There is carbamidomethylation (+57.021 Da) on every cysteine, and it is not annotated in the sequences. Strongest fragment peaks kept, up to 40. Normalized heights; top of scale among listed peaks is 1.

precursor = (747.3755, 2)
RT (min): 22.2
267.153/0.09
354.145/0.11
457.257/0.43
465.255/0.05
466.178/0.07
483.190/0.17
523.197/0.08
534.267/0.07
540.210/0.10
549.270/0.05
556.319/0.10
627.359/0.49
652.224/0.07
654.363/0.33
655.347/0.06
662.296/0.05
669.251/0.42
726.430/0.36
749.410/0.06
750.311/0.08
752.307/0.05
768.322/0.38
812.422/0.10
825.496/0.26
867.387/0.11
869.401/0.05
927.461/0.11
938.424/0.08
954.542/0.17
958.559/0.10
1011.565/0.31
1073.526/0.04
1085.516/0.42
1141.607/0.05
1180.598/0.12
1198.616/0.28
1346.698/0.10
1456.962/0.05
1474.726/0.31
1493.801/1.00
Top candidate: [Gln->pyro-Glu]-QQNEGEVVAVGPGAR
How sure: confident, 99%
Precursor error: +6.3 ppm | Backbone bonds with an ion: 8 of 14 | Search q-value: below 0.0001 | Measured neutral mass: 1492.736 Da
Interpreted peaks: 457.257 is y5+, 556.319 is y6+ +V, 627.359 is y7+ +A, 726.430 is y8+ +V, 825.496 is y9+ +V, 954.542 is y10+ +E, 1011.565 is y11+ +G, 354.145 is b3+ +[Gln->pyro-Glu]-QQN, 483.190 is b4+ +E, 540.210 is b5+ +G, 669.251 is b6+ +E, 768.322 is b7+ +V, 867.387 is b8+ +V, 938.424 is b9+ +A, 652.224 is b6-NH3+, 750.311 is b7-H2O+
Probable second peptide in the scan: FFLGTDSAPHVSSK, charge 2, m/z 746.88; its peaks: 465.255 is b4+, 654.363 is y6+, 927.461 is y9+, 1198.616 is y12+

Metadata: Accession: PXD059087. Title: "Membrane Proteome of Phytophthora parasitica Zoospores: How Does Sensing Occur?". The sample derives from Phytophthora nicotianae. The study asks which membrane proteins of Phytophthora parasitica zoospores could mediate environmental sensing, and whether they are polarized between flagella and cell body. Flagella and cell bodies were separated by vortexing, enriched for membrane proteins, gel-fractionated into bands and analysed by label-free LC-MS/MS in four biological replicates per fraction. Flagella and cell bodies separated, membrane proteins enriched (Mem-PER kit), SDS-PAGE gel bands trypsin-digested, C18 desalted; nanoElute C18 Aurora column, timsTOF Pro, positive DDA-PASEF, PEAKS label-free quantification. Conditions of this sample: material: zoospore flagella membrane fraction; time: zoospore stage; medium: V8 liquid medium, then 2% water agar for 7 days, zoospores released in water; extract: membrane-enriched (Mem-PER), SDS-PAGE gel band in-gel tryptic digest. Enzyme: trypsin. Mass spectrometer used: timsTOF Pro.